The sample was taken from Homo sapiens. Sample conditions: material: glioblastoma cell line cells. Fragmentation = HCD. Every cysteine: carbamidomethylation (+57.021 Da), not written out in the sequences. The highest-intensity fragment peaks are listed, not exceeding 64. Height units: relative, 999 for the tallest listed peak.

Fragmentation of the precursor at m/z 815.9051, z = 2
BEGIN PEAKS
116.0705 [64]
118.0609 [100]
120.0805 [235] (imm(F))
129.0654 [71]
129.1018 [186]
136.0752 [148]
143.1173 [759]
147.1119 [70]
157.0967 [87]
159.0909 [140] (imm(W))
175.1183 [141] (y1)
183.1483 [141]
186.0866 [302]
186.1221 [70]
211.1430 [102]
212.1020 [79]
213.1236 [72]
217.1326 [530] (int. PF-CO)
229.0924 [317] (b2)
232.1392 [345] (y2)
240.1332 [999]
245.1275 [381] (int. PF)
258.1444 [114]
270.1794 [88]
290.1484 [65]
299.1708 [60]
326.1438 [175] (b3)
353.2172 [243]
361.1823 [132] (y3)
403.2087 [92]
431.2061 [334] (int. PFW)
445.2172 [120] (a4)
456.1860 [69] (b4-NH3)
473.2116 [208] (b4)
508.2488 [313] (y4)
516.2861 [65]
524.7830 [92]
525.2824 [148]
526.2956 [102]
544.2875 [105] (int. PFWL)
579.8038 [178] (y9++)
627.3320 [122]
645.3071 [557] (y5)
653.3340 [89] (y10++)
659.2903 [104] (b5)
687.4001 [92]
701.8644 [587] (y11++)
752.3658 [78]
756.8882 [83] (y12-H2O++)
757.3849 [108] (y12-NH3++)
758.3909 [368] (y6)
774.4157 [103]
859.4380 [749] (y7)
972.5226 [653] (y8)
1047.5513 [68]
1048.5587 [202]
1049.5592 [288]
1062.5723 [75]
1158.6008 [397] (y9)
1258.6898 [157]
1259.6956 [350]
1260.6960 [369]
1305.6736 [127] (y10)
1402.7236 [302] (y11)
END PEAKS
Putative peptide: [+43.0058]-GQPFWLTLHFEGR, high, 99%
Modified residues: carbamylation on the N-terminus; Chemical formula: C77H107N21O19; Monoisotopic mass: 1629.8052 Da; Share of listed intensity explained: 56%; Cleavages seen: 11 of 12; Source protein: Protein-glutamine gamma-glutamyltransferase 2 (TGM2, P21980); Position in protein: 36-48; Organism: Homo sapiens; Precursor neutral mass: 1629.796 Da